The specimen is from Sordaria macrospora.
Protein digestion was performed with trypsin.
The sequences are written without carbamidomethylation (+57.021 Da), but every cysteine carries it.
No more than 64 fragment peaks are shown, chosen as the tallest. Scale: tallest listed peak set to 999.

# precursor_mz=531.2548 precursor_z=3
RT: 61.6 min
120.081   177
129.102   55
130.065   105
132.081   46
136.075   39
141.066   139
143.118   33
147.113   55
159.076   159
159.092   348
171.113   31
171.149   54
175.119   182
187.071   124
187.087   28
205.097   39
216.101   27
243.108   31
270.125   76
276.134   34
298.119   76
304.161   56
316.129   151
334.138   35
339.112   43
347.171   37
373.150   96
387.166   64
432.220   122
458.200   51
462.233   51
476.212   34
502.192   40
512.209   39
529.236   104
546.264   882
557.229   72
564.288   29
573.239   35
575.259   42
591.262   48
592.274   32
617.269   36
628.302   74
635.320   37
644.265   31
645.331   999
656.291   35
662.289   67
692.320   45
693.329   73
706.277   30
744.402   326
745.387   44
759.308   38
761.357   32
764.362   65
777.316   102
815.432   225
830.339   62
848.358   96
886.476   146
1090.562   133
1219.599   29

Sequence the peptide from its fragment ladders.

Precursor at m/z 531.2548 and 3+, hence neutral mass 1590.743 Da.

Starting from water plus a proton (19.018), the y series reads from the C-terminus:
y1 175.119: +156.101 = R
y2 304.161: +129.042 = E
y3 432.220: +128.059 = Q
y4 546.264: +114.044 = N
y5 645.331: +99.067 = V
y6 744.402: +99.071 = V
y7 815.432: +71.030 = A
y8 886.476: +71.044 = A
y10 1090.562: +204.086 = perhaps F + G (order unknown)
y11 1219.599: +129.037 = E
How far from the last y ion to MH+? 372.15 = a mass that would fit W + W

We read the b series from the N-terminus, starting from a proton (1.007):
b? 187.071: +186.064 = perhaps W, or A + D, or E + G (order unknown)
b? 373.150: +186.079 = W
b? 502.192: +129.042 = E
b? 706.277: +204.085 = perhaps F + G (order unknown)
b? 777.316: +71.039 = A
b? 848.358: +71.042 = A

Sequence with mass gaps: (186.064 Da)WE(204.085 Da)AAVVNQER.

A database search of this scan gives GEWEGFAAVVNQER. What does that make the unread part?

186.064: GE, 186.064 by calculation
204.085: GF, 204.090 by calculation
Its calculated mass is 1590.743 Da, and the precursor gives 1590.743.

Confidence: almost certain, 99%
Peak labels:
| m/z | ion |
|---|---|
| 645.331 | y_5 |
| 546.264 | y_4 |
| 159.092 | imm. W |
| 744.402 | y_6 |
| 815.432 | y_7 |
| 175.119 | y_1 |
| 120.081 | imm. F |
| 159.076 | a_2 |
| 316.129 | internal-EW |
| 886.476 | y_8 |
| 1090.562 | y_10 |
| 187.071 | b_2 |
| 432.220 | y_3 |
| 529.236 | y_4-NH3 |
| 777.316 | b_7 |
| 373.150 | b_3 |
| 848.358 | b_8 |
| 298.119 | internal-EW-H2O |
| 628.302 | y_5-NH3 |
| 830.339 | b_8-H2O |
| 304.161 | y_2 |
| 502.192 | b_4 |
| 205.097 | internal-GF |
| 759.308 | b_7-H2O |
| 347.171 | internal-GFAA |
| 334.138 | internal-EGF |
| 276.134 | internal-GFA |
| 143.118 | internal-AV-CO |
| 243.108 | internal-NQ |
| 171.113 | internal-AV |
| 706.277 | b_6 |
| 1219.599 | y_11 |